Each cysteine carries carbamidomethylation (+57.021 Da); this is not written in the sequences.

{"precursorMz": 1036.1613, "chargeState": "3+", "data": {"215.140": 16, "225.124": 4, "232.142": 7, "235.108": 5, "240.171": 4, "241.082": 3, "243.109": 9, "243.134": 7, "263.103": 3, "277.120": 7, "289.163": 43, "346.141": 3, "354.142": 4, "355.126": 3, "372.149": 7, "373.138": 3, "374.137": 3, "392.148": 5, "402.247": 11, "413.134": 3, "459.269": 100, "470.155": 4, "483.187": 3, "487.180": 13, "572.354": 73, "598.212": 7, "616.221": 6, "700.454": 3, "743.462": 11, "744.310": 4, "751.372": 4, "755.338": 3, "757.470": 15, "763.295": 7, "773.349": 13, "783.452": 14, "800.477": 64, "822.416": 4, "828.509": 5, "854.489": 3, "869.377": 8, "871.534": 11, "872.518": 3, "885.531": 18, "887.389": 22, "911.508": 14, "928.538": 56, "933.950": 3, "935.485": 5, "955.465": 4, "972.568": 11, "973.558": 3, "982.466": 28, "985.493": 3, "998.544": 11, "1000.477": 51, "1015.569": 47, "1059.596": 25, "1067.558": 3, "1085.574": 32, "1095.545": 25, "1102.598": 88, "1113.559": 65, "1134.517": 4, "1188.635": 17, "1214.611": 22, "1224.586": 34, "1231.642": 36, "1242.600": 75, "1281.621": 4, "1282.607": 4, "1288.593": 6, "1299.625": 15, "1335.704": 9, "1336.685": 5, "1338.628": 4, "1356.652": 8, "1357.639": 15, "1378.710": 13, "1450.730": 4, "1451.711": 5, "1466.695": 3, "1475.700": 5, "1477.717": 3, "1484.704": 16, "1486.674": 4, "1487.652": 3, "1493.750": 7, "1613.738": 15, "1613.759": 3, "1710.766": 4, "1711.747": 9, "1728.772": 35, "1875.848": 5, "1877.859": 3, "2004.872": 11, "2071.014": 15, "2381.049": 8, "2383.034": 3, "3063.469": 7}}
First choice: EIETYHNLLEGGQEDFESSGAGK(carb)IGLGGR (90%)
Modified residues: carbamylation on K23 | Theoretical neutral mass: 3105.4639 Da | Precursor error: -0.6 ppm | Explained intensity: 79% | Bond coverage: 23 of 28 | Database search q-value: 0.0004 | Protein match: Keratin, type I cytoskeletal 9 (KRT9, P35527) | Location: 450-478 | Precursor neutral mass: 3105.462 Da
Marked peaks:
232.142,y2
289.163,y3
402.247,y4
459.269,y5
572.354,y6
743.462,y7
800.477,y8
928.538,y10
1015.569,y11
1102.598,y12
1231.642,y13
1378.710,y14
1493.750,y15
243.134,b2
773.349,b6
887.389,b7
1000.477,b8
1113.559,b9
1242.600,b10
1299.625,b11
1356.652,b12
1484.704,b13
1613.738,b14
1728.772,b15
1875.848,b16
2004.872,b17
1466.695,b28++
783.452,y8-NH3
854.489,y9-NH3
911.508,y10-NH3
998.544,y11-NH3
1085.574,y12-NH3
1214.611,y13-NH3
225.124,b2-H2O
755.338,b6-H2O
869.377,b7-H2O
982.466,b8-H2O
1095.545,b9-H2O
1224.586,b10-H2O
1281.621,b11-H2O
1282.607,b11-NH3
1338.628,b12-H2O
1710.766,b15-H2O
1711.747,b15-NH3
215.140,a2
235.108,DF-CO internal
243.109,GGQ internal
263.103,DF internal
277.120,FE internal
355.126,QED-H2O internal
373.138,QED internal
374.137,EDF-H2O internal
392.148,EDF internal

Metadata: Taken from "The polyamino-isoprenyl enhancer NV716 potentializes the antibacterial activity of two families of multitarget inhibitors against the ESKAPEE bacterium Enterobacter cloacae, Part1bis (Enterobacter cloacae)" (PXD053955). Sample from Enterobacter cloacae. Conditions of this sample: strain: ATCC 23355; material: cell lysate; extract: streptavidin enrichment of click-labelled proteins. Proteins were proteolysed with trypsin. Spectra were acquired on Q Exactive Plus. Peaks come from MaxQuant's processed lists, in which most multiply charged fragments are given as 1+.